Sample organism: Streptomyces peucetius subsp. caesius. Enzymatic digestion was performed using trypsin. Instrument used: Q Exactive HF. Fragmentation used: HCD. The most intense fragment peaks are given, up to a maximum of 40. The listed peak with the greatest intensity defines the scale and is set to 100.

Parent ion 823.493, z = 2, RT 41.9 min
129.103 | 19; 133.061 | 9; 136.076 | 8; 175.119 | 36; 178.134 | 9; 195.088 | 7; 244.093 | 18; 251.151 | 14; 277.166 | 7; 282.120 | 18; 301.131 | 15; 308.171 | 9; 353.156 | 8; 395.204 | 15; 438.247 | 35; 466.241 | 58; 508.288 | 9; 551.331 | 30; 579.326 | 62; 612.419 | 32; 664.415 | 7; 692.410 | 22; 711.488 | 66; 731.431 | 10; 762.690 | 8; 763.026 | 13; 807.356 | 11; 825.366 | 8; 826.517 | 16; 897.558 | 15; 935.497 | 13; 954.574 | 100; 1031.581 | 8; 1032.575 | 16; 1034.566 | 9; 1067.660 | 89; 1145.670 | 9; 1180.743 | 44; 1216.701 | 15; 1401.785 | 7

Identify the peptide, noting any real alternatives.
* IASGHLLGADVPVKLR (near certain)

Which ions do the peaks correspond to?
175.119 [y1]; 195.088 [internal GH]; 244.093 [internal GAD]; 251.151 [internal HL]; 282.120 [internal SGH]; 308.171 [internal GHL]; 353.156 [internal ASGH]; 395.204 [internal SGHL]; 438.247 [a5]; 466.241 [b5]; 551.331 [a6]; 579.326 [b6]; 612.419 [y5]; 664.415 [a7]; 692.410 [b7]; 711.488 [y6]; 731.431 [y14^2]; 826.517 [y7]; 897.558 [y8]; 935.497 [b10]; 954.574 [y9]; 1034.566 [b11]; 1067.660 [y10]; 1180.743 [y11]

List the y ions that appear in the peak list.
y1, y5, y6, y7, y8, y9, y10, y11 and y14.